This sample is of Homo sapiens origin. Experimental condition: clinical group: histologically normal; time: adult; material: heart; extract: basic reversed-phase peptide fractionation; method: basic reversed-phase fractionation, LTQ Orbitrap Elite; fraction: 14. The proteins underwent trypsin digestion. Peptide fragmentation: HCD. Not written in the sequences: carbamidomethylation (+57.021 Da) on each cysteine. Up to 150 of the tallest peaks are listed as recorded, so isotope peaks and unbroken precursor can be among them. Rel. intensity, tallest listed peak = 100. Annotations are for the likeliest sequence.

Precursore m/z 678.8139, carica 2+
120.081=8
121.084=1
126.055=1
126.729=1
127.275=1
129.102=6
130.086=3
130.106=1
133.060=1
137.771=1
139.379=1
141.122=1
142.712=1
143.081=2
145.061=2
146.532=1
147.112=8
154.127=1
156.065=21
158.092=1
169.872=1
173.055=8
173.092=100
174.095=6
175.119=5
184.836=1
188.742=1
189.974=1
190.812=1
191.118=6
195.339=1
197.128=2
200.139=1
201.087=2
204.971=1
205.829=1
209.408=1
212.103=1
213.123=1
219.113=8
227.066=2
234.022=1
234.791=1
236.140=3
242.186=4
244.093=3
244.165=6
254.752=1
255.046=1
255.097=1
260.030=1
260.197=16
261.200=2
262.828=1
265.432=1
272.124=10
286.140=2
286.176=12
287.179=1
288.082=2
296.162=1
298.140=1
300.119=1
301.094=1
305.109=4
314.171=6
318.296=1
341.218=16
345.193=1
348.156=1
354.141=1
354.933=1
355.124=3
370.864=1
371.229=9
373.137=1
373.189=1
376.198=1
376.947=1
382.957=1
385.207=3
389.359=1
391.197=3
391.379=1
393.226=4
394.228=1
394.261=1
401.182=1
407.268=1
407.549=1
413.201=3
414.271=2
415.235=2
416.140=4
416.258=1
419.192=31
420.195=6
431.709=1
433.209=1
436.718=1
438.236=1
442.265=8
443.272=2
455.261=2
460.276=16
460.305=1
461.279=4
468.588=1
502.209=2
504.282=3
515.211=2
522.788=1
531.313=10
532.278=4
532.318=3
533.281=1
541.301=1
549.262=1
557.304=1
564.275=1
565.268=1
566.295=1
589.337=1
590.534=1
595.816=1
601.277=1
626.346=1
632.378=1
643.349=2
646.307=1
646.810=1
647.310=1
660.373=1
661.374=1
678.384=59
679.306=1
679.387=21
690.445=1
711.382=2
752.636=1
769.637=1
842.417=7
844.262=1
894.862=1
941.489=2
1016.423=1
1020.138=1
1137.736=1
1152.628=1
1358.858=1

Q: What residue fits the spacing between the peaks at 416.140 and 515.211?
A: A gap of 99.071 fits valine (V), residue mass 99.068.

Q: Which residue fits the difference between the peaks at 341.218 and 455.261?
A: For a gap of 114.043, the match is asparagine (N), with residue mass 114.043.

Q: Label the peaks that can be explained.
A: 129.10 is y1-H2O, 130.09 is y1-NH3, 130.11 is y1-H2O isotope, 145.06 is a1, 147.11 is y1, 173.06 is b1, 244.17 is y2, 288.08 is b2, 341.22 is y3, 413.20 is y7-NH3++, 416.14 is b3, 438.24 is y4-NH3, 455.26 is y4, 515.21 is b4, 566.30 is y5-NH3, 711.38 is y6, 842.42 is y7, 941.49 is y8

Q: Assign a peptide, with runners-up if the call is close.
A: [+43.0058]-EDQVMQQNPPK
Chance of being right: 99%

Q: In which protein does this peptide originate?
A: Myosin-7 (MYH7, P12883), residues 73 to 83.

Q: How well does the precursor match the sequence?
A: theoretical_mz=678.8143; error=-0.5 ppm.